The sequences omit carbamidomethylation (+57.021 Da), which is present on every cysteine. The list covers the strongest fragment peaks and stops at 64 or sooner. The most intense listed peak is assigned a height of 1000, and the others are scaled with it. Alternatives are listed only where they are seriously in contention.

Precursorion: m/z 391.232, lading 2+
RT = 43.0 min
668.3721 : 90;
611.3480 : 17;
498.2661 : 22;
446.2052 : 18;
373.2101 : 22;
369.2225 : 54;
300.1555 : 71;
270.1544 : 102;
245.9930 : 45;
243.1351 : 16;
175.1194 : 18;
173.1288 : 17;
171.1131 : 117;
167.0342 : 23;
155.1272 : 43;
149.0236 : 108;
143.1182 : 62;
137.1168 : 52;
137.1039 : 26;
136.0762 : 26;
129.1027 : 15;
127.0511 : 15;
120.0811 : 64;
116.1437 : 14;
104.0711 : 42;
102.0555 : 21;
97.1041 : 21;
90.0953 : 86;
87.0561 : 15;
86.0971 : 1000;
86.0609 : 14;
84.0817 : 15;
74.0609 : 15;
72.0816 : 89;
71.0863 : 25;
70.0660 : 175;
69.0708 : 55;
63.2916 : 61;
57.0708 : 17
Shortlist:
1. IGLEVDK(+8) (confidence 99%)
PTMs: a heavy SILAC label on K7; Elemental formula: C28[13C]6H60N6[15N]2O12
Ions assigned:
72.0816: V immonium
86.0971: L/I immonium
102.0555: E immonium
137.1168: y1-H2O
143.1182: a2
155.1272: y1
171.1131: b2
243.1351: int LE
270.1544: y2
300.1555: int GLE
369.2225: y3
498.2661: y4
611.3480: y5
668.3721: y6

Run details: Enzyme used for proteolysis: trypsin. The fragmentation method was HCD, and the measurements were made on Q Exactive Plus.